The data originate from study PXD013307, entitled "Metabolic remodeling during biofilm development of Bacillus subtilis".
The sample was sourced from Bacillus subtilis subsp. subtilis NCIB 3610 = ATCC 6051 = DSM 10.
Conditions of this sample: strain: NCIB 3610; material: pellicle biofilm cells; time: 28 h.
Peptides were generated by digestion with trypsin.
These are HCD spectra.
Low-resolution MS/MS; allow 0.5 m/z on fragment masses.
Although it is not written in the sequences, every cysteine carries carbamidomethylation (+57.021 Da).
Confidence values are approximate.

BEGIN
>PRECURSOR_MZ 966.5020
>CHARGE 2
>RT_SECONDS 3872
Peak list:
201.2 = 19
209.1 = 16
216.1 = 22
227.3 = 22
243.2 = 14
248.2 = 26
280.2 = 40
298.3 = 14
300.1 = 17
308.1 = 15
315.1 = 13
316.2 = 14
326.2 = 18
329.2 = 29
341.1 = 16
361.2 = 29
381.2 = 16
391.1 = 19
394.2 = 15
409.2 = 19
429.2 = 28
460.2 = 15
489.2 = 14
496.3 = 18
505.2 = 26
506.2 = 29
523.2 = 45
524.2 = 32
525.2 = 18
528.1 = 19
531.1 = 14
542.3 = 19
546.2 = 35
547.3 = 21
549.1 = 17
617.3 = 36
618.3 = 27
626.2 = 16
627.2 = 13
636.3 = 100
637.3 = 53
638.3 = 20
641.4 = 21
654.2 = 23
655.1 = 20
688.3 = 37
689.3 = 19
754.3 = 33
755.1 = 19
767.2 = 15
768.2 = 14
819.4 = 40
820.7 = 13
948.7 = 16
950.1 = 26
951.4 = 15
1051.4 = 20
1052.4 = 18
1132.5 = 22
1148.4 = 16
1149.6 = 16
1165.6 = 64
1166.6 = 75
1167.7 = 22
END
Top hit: EPVTNLINTMMAAGGALTK
Probability: 0.99
Elemental formula: C82H142N22O27S2
Mass error: +2.0 ppm
Explained intensity: 43%
Cleavages seen: 12 of 18
Taxon: Bacillus subtilis
Observed mass: 1930.989 Da
Order not fixed by the main ion series: E1-P2, T4-L6, T9-M10, G15-A16, T18-K19
Peak identities: 248.2 y2, 361.2 y3, 489.2 y5, 546.2 y6, 617.3 y7, 688.3 y8, 819.4 y9, 1051.4 y11, 1165.6 y12, 227.3 b2, 326.2 b3, 654.2 b6, 767.2 b7, 209.1 b2-18, 308.1 b3-18, 409.2 b4-18, 523.2 b5-18, 636.3 b6-18, 298.3 a3, 626.2 a6, 637.3 b6-18 iso1, 689.3 y8 iso1